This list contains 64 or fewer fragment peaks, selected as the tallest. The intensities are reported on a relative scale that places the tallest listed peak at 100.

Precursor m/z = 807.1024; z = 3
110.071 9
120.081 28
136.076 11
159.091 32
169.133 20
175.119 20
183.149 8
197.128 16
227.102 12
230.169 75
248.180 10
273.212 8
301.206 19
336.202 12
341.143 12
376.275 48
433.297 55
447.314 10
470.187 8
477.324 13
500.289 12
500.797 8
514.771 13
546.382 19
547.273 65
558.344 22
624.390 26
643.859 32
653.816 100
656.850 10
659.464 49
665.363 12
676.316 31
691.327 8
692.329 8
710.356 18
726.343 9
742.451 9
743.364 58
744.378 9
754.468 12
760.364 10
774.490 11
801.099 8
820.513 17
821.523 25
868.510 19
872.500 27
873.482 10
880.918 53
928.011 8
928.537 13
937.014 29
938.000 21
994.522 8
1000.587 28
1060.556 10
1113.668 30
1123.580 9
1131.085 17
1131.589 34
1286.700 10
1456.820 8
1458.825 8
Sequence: (+229.16)-AMDEPVRYDLPEDLIGK(+229.16) (prob. 99%)
Mods: a TMT 6/10/11-plex tag on the N-terminus and a TMT 6/10/11-plex tag on K17 | Molecular formula: C102[13C]8H177N23[15N]2O33S | Theoretical neutral mass: 2418.2870 Da | Precursor error: -0.7 ppm | Intensity explained: 56% | Bonds covered: 12 of 16 | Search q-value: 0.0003 | Order taken from the database: P5-R7, Y8-D9, P11-E12
Assignments: immonium Y at 136.076, PV-CO internal at 169.133, PV internal at 197.128, EP internal at 227.102, whole tag at 230.169, a1 at 273.212, b1 at 301.206, y1 at 376.275, y2 at 433.297, y7++ at 500.797, b7++ at 514.771, y3 at 546.382, b3 at 547.273, b9++ at 653.816, y4 at 659.464, b4 at 676.316, b10++ at 710.356, y5 at 774.490, precursor-H2O+++ at 801.099, y13++ at 872.500, b13++ at 880.918, y14-H2O++ at 928.011, y14++ at 937.014, y15++ at 994.522, y7 at 1000.587, y8 at 1113.668

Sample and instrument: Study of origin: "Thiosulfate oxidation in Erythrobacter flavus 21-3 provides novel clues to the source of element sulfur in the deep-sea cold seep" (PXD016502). Sample from Qipengyuania flava. The study asks how the cold-seep bacterium Erythrobacter flavus 21-3, which lacks the Sox complex, oxidises thiosulfate and makes zero-valent sulfur. TMT proteomics compared cells grown in 2216E medium with or without 40 mM thiosulfate, harvested at 18 h and 36 h, in three biological replicates. Candidate genes were then tested with knockout mutants. Recorded for this sample: strain: 21-3; genome: CP032228; material: cells; genotype: wild type; medium: 2216E marine broth in artificial seawater. The proteins had been digested by trypsin. Peptides were fragmented with HCD and the spectra were recorded on Q Exactive Plus.